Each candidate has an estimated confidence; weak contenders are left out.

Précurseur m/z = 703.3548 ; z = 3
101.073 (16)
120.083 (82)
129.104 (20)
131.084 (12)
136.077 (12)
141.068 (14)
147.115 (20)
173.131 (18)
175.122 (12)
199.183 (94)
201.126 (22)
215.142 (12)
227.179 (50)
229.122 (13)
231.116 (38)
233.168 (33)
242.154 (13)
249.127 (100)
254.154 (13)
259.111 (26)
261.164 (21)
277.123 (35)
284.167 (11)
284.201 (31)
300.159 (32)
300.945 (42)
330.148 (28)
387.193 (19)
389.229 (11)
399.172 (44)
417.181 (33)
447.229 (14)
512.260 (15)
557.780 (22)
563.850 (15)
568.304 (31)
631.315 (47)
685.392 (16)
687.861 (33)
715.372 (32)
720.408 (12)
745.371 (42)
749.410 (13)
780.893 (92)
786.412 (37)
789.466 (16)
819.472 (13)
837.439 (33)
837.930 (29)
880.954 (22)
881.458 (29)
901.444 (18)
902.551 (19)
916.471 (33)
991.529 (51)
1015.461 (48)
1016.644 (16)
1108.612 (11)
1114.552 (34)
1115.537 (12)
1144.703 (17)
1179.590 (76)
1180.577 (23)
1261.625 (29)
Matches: {"EFASLADIFVNDAFGAAH[+57.0215]R": 0.70}
Observed mass: 2107.043 Da
Matched peaks:
101.073 (16) unassigned
120.083 (82) imm(F)
129.104 (20) unassigned
131.084 (12) unassigned
136.077 (12) unassigned
141.068 (14) unassigned
147.115 (20) unassigned
173.131 (18) internal-SL-CO
175.122 (12) y1
199.183 (94) unassigned
201.126 (22) internal-SL
215.142 (12) unassigned
227.179 (50) unassigned
229.122 (13) internal-DI
231.116 (38) unassigned
233.168 (33) internal-IF-CO
242.154 (13) unassigned
249.127 (100) a2
254.154 (13) unassigned
259.111 (26) b2-H2O
261.164 (21) internal-IF
277.123 (35) b2
284.167 (11) unassigned
284.201 (31) unassigned
300.159 (32) internal-LAD
300.945 (42) unassigned
330.148 (28) b3-H2O
387.193 (19) internal-SLAD
389.229 (11) unassigned
399.172 (44) unassigned
417.181 (33) b4-H2O
447.229 (14) internal-ADIF
512.260 (15) unassigned
557.780 (22) y10++
563.850 (15) unassigned
568.304 (31) y5
631.315 (47) y11++
685.392 (16) unassigned
687.861 (33) y12++
715.372 (32) y6
720.408 (12) unassigned
745.371 (42) y13++
749.410 (13) unassigned
780.893 (92) y14++
786.412 (37) y7
789.466 (16) unassigned
819.472 (13) unassigned
837.439 (33) y15++
837.930 (29) unassigned
880.954 (22) y16++
881.458 (29) y16++ 13C
901.444 (18) y8
902.551 (19) unassigned
916.471 (33) y17++
991.529 (51) unassigned
1015.461 (48) unassigned
1016.644 (16) unassigned
1108.612 (11) unassigned
1114.552 (34) y10
1115.537 (12) unassigned
1144.703 (17) unassigned
1179.590 (76) unassigned
1180.577 (23) unassigned
1261.625 (29) y11

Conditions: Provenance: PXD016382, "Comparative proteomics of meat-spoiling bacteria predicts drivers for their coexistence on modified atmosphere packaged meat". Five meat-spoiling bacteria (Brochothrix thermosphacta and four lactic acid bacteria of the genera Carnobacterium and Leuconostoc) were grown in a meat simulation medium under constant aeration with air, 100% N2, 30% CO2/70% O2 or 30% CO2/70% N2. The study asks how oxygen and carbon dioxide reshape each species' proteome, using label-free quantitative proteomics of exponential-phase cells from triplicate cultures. The sample: material: bacterial cells; medium: meat simulation medium; time: exponential growth phase. Cleaved with trypsin. Tandem mass spectra were obtained on Q Exactive HF-X by means of HCD fragmentation.